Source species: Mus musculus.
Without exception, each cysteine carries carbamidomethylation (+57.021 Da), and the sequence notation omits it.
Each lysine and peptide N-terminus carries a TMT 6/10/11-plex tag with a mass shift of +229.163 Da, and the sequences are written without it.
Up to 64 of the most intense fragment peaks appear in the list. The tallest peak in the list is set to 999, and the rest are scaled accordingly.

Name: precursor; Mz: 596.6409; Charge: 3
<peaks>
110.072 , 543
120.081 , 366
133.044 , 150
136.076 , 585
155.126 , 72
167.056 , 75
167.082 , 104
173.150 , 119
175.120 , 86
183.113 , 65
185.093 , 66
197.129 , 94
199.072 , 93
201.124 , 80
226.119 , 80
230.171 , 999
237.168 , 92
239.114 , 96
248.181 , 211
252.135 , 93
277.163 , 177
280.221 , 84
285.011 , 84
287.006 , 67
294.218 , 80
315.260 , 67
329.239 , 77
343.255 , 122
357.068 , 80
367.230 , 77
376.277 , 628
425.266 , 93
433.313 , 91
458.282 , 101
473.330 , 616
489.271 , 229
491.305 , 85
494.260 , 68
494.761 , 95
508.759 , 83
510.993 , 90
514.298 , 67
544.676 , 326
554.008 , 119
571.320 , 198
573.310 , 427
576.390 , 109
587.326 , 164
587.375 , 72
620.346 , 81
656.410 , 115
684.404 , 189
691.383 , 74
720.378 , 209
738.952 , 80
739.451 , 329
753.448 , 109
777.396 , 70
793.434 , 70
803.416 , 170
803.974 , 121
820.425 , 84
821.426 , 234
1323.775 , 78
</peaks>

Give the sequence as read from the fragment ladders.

The precursor sits at m/z 596.6409 with charge 3+, so the neutral mass is 1786.901 Da.

The y ladder begins at 19.018 (water plus a proton) and is read from the C-terminus:
y1 376.277: +357.259 = K(+229.16)
y2 473.330: +97.053 = P
y3 587.375: +114.045 = N
What is left from the last y ion to MH+: 1200.53 = an unresolved gap

b series, N-terminal residue first, counted from a proton (1.007):
b1 343.255: +342.248 = L/I with the terminal +229.16
b2 458.282: +115.027 = D
b3 573.310: +115.028 = tentatively D
b4 720.378: +147.068 = F
b5 821.426: +101.048 = T

Between the cleavages of b 821.426 and y 587.375, by the precursor mass: 380.11 = an unresolved gap

Combined: LD[gap 115.028]FT[gap 380.11]NPK. These steps give only the mass of each gap. L = Leu or Ile.

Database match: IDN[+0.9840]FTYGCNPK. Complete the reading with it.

N[+0.9840] accounts for the 115.028 gap (calc. 115.027).
YGC[+57.0215] accounts for the 380.11 gap (calc. 380.115).
The peptide's calculated mass is 1786.897 Da.

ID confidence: very strong, 99%
Annotation: y1 +K 376.277 | y2 +P 473.330 | y2^2 237.168 | y3 +N 587.375 | b1 +I 343.255 | b2 +D 458.282 | b3 +N[+0.9840] 573.310 | b4 +F 720.378 | b5 +T 821.426 | b5-H2O 803.416 | a1 315.260 | a5 793.434 | imm. F 120.081 | imm. C(cam) 133.044 | imm. Y 136.076 | tag ion 230.171